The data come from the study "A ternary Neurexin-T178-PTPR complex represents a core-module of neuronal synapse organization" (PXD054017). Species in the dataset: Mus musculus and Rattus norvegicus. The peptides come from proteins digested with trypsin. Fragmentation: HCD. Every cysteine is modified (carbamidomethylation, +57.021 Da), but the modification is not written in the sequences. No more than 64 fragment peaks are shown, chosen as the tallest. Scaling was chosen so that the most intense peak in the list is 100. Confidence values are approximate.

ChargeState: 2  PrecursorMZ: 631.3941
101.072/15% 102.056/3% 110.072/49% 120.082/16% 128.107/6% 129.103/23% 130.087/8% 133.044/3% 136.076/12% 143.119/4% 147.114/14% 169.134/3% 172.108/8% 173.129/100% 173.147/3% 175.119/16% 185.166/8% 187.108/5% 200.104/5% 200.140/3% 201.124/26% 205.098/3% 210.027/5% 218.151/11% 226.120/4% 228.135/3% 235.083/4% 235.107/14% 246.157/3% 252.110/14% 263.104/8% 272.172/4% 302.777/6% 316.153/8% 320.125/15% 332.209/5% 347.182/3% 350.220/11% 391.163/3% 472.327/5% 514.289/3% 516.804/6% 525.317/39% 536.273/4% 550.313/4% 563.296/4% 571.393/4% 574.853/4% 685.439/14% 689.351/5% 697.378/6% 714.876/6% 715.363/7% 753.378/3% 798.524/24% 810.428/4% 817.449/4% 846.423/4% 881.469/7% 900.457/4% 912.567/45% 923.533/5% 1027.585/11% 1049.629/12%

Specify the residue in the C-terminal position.
Arginine [R].

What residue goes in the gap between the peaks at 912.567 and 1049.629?
The distance between the peaks is 137.062, which fits the residue mass of histidine (H), 137.059.

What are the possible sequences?
LVHNLNVILAR, almost certain, 99%

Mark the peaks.
110.072 imm H, 175.119 y1, 185.166 a2, 246.157 y2, 332.209 b3-H2O, 350.220 b3, 472.327 y4, 516.804 y9-NH3²⁺, 525.317 y9²⁺, 571.393 y5, 574.853 y10²⁺, 685.439 y6, 798.524 y7, 912.567 y8, 1049.629 y9

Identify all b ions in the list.
b3.

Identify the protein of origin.
Alpha-2-macroglobulin receptor-associated protein (Lrpap1, Q99068, Rattus norvegicus), residues 114 to 124.